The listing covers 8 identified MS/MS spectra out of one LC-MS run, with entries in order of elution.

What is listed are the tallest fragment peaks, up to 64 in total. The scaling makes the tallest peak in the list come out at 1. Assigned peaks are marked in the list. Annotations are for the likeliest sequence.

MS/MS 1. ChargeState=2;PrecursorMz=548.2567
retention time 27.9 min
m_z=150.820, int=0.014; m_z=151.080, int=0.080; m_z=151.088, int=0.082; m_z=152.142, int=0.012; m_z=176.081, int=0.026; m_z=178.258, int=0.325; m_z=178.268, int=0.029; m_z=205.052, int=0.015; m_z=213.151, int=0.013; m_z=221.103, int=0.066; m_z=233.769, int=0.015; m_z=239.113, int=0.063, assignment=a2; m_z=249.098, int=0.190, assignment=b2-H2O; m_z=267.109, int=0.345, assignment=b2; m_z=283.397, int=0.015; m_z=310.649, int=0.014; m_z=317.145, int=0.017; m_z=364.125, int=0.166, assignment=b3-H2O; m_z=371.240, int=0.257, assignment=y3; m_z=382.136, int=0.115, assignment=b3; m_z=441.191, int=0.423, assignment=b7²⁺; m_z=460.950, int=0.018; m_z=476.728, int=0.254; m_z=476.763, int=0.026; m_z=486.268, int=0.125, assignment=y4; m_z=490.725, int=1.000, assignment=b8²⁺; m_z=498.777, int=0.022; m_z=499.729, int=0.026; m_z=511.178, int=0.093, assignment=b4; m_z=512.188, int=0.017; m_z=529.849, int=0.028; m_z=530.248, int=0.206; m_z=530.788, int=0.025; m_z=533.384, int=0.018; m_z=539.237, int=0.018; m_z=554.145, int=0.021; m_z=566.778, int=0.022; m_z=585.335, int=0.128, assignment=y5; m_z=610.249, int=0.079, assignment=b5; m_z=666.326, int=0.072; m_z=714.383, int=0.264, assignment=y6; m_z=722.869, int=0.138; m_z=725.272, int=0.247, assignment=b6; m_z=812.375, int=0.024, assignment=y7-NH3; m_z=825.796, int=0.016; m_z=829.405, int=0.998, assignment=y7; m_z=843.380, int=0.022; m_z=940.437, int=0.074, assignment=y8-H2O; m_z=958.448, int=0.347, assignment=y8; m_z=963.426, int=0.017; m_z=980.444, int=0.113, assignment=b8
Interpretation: HEDEVDRVP
P(correct): 0.99
Precursor mass error: -0.4 ppm; Bond coverage: 8 of 8; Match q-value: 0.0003; Order not fixed by the main ion series: none

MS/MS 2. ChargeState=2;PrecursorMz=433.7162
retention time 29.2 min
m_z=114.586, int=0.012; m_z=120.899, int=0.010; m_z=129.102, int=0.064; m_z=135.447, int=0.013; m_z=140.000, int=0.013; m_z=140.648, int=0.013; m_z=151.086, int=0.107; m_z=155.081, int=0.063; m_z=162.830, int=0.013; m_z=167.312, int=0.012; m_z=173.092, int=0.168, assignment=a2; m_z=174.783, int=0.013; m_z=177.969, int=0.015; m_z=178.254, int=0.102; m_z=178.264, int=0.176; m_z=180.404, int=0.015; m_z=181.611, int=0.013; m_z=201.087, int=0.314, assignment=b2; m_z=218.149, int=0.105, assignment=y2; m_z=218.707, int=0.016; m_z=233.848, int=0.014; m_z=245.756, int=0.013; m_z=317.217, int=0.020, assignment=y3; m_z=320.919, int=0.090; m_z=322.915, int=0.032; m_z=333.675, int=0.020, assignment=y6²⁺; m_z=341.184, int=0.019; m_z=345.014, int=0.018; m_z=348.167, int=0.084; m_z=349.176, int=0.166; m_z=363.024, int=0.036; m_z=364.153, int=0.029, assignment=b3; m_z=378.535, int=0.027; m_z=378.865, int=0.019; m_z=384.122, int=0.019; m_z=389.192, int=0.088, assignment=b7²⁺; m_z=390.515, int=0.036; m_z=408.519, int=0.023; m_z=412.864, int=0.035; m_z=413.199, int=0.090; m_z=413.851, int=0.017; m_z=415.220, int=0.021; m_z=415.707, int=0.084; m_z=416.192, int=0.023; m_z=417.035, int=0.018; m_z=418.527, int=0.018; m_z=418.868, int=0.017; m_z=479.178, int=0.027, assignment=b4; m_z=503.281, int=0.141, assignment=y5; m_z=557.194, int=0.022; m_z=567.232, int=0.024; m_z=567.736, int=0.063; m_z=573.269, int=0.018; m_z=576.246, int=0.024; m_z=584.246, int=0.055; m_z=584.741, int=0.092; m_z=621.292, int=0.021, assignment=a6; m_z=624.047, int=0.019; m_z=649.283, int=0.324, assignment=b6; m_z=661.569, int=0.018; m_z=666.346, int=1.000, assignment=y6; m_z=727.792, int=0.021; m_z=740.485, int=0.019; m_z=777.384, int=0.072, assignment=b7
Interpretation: AEYDAVKA
P(correct): 0.99
Precursor mass error: -0.3 ppm; Bond coverage: 6 of 7; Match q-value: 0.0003; Order not fixed by the main ion series: A1-E2

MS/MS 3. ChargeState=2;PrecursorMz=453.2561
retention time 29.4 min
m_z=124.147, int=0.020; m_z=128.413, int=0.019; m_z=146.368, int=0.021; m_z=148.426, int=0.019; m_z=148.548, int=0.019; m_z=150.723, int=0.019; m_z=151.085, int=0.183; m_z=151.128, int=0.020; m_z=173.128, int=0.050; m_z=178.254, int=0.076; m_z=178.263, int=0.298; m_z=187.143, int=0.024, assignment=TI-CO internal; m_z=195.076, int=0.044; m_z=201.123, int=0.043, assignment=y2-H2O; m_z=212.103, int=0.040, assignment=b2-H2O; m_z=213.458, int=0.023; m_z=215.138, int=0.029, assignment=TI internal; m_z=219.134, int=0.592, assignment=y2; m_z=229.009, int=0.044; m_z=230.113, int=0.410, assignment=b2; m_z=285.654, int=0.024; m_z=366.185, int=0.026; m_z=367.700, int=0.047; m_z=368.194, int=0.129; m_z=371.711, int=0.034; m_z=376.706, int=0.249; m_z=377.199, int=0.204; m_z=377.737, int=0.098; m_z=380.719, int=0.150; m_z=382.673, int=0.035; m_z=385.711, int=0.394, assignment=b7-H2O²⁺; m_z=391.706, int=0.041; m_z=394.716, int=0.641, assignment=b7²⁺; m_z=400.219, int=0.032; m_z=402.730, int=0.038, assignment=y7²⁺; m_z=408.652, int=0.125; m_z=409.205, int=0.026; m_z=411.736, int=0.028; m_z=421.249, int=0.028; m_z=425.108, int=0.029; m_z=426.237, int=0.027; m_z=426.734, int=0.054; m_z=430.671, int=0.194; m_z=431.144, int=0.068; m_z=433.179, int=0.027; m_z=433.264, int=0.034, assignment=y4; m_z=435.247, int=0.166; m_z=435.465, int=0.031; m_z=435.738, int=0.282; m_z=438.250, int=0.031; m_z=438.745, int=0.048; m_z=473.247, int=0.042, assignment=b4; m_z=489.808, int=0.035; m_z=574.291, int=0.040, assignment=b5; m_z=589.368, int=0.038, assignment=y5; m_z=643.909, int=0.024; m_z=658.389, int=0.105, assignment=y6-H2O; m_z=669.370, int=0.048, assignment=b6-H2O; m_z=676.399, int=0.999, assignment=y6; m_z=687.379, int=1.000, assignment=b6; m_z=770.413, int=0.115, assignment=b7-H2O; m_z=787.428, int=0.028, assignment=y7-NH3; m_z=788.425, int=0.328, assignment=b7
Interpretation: TQSRTITV
P(correct): 0.99
Precursor mass error: -0.2 ppm; Bond coverage: 7 of 7; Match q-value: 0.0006; Order not fixed by the main ion series: none

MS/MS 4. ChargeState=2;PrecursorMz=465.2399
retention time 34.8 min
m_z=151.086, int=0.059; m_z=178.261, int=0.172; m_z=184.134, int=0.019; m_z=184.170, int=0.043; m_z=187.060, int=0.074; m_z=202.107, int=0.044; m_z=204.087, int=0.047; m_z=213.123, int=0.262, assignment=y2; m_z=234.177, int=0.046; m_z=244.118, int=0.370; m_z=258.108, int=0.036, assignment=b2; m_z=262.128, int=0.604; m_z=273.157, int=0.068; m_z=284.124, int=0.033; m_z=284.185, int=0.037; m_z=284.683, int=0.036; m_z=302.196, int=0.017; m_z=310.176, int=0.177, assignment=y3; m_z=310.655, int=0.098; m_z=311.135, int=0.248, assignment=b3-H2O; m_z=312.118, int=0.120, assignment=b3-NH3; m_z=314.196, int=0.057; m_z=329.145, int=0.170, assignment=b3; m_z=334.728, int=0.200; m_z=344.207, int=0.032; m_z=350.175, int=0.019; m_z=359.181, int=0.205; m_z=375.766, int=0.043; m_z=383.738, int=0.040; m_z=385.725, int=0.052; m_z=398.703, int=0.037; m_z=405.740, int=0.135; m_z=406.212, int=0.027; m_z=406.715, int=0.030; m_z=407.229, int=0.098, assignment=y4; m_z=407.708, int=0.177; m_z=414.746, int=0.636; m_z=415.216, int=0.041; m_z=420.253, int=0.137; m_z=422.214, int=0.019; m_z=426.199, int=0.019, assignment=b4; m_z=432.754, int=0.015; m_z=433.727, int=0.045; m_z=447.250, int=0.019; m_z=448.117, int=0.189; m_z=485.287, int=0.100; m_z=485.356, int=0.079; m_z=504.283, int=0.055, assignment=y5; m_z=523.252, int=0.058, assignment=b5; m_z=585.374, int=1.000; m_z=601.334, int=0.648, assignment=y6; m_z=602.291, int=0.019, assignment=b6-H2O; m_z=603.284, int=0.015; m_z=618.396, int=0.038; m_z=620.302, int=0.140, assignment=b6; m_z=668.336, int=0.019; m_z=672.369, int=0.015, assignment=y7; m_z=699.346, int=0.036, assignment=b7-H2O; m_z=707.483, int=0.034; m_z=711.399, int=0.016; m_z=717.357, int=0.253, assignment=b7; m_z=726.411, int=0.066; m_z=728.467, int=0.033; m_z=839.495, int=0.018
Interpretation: QEAPPPPPP
P(correct): 0.99
Precursor mass error: -0.2 ppm; Bond coverage: 6 of 8; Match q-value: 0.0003; Order not fixed by the main ion series: Q1-E2

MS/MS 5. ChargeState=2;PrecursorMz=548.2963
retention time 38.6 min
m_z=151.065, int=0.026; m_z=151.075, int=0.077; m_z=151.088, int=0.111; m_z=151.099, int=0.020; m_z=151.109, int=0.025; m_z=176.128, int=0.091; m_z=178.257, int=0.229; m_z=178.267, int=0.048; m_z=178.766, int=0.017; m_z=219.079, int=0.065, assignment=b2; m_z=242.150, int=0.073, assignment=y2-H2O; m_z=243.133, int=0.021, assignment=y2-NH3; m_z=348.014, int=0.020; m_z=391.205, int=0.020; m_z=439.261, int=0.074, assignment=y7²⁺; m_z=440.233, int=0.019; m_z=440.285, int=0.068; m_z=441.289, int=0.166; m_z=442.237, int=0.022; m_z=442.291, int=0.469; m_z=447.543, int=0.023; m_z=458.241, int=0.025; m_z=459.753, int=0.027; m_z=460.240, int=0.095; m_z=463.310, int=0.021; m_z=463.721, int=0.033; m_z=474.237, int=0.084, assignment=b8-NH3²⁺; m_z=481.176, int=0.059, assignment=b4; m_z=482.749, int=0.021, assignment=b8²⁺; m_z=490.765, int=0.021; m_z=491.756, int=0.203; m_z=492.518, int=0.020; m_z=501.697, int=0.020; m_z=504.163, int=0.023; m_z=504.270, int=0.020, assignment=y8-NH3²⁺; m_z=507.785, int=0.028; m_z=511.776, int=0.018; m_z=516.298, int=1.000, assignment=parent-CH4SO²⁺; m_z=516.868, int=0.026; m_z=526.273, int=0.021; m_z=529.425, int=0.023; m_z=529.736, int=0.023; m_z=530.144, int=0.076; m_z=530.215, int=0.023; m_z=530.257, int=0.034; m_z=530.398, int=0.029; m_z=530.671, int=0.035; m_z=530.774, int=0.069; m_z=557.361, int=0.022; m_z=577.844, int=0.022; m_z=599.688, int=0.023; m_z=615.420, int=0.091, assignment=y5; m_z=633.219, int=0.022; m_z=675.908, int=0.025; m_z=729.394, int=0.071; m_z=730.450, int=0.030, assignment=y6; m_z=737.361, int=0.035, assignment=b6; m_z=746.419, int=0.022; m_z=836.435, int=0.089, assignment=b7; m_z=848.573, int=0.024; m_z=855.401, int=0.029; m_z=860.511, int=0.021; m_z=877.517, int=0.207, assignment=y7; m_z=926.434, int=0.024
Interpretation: AM[Oxidation]FDKKVQL
P(correct): 0.99
Precursor mass error: -1.2 ppm; Bond coverage: 6 of 8; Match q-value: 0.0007; Order not fixed by the main ion series: A1-M2

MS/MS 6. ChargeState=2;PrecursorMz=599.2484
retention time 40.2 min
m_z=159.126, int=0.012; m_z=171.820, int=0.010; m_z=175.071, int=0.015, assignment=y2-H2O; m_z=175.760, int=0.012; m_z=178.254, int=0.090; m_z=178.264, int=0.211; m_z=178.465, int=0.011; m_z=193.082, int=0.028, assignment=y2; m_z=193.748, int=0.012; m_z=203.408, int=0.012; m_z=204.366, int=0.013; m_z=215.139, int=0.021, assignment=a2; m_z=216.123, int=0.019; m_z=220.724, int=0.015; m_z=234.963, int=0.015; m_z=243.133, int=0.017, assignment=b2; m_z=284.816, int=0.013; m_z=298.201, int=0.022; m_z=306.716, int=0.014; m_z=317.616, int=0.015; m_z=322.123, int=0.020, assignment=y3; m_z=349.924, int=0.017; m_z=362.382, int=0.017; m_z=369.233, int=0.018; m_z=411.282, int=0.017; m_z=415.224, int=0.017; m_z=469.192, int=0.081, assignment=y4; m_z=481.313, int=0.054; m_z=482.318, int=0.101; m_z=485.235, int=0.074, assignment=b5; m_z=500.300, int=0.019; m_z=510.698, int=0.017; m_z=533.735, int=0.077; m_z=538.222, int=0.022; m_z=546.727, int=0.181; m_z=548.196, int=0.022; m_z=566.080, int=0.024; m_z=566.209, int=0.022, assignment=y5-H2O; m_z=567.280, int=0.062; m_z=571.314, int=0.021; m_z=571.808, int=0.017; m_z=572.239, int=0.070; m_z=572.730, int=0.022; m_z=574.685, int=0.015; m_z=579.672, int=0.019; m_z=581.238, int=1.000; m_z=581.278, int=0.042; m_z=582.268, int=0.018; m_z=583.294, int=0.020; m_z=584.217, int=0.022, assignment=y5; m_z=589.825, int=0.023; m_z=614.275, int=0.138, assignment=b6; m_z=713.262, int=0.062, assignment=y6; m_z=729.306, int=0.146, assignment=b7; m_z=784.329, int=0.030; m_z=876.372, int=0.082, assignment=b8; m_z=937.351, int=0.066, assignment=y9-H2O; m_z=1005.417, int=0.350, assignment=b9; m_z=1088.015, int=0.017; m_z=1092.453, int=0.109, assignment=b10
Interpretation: LEGGQEDFESS
P(correct): 0.99
Precursor mass error: -0.9 ppm; Bond coverage: 7 of 10; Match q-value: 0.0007; Order not fixed by the main ion series: L1-E2, G3-Q5

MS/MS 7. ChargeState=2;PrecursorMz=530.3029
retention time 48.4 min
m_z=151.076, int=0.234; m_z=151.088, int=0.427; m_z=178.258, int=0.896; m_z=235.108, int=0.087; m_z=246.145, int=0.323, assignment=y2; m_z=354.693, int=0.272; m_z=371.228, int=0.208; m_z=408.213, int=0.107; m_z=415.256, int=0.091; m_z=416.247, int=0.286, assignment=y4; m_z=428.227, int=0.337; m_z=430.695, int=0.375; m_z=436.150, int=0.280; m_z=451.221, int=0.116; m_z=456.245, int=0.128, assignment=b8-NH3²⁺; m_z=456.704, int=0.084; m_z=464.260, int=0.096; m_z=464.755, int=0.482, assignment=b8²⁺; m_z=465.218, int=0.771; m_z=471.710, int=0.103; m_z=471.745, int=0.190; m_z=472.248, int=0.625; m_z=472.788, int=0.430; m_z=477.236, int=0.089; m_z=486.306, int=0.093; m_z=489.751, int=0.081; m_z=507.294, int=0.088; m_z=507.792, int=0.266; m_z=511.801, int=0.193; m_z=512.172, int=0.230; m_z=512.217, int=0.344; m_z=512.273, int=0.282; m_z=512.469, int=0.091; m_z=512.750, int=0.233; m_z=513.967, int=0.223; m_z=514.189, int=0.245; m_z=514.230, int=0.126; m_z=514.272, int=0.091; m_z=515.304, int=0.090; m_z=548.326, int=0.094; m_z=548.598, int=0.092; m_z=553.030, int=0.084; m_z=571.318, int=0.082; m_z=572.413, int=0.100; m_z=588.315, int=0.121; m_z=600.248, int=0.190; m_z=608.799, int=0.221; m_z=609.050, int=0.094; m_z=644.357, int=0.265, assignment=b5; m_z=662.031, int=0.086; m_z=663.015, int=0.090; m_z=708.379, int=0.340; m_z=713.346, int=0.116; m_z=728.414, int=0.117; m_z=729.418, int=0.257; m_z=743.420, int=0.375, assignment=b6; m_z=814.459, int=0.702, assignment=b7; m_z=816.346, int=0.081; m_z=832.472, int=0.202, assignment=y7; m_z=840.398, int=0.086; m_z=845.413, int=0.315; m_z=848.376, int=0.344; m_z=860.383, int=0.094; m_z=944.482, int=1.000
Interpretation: VQRIM[Oxidation]VANI
P(correct): 0.99
Precursor mass error: +0.6 ppm; Bond coverage: 5 of 8; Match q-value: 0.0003; Order not fixed by the main ion series: V1-Q2, R3-M5
Probably mixed in: RISDVHFSV/2 at m/z 530.28, with b4 at 472.248, b5 at 571.318, y5 at 588.315, b6 at 708.379

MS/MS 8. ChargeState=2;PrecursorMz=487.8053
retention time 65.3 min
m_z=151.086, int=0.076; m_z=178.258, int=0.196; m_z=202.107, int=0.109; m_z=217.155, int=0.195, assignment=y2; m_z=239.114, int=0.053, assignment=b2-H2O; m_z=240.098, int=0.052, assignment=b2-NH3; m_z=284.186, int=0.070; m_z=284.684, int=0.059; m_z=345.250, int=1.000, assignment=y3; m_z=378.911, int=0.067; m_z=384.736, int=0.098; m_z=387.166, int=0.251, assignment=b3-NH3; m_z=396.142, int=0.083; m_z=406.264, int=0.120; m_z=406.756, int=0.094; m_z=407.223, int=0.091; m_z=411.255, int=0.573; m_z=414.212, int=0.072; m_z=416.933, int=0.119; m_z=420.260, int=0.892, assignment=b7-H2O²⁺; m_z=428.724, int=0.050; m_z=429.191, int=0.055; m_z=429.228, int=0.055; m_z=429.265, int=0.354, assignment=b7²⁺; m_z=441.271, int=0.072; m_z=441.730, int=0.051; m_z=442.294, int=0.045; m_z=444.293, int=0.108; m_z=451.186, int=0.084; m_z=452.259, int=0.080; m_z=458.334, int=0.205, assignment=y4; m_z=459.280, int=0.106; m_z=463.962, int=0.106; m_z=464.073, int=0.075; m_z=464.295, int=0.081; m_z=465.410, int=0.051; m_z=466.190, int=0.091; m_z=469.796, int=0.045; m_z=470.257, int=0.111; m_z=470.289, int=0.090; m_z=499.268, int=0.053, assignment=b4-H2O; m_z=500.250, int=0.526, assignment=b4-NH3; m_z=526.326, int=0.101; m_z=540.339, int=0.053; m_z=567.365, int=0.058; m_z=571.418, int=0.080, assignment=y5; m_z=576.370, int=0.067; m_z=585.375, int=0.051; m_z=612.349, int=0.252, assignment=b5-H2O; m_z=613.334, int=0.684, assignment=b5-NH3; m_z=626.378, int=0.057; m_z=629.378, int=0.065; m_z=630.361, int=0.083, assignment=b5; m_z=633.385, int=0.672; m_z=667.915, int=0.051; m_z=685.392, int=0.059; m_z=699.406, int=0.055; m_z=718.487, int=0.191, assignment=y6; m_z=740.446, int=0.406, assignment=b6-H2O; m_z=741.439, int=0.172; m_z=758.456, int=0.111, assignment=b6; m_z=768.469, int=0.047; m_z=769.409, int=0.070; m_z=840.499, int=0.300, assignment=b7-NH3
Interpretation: QQFLLKVV
P(correct): 0.99
Precursor mass error: -0.0 ppm; Bond coverage: 6 of 7; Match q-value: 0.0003; Order not fixed by the main ion series: none

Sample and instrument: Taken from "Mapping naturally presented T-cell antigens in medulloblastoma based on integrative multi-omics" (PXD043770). Organism: Homo sapiens. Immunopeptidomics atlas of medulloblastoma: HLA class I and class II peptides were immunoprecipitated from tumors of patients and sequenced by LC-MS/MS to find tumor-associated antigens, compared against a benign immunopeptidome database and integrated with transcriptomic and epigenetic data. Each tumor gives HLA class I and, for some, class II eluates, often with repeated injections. Recorded for this sample: material: brain tumor tissue; clinical group: medulloblastoma; extract: HLA class I immunoprecipitation (W6/32). Note that the peptides were measured with no protease digestion. These are CID spectra acquired on Orbitrap Fusion Lumos.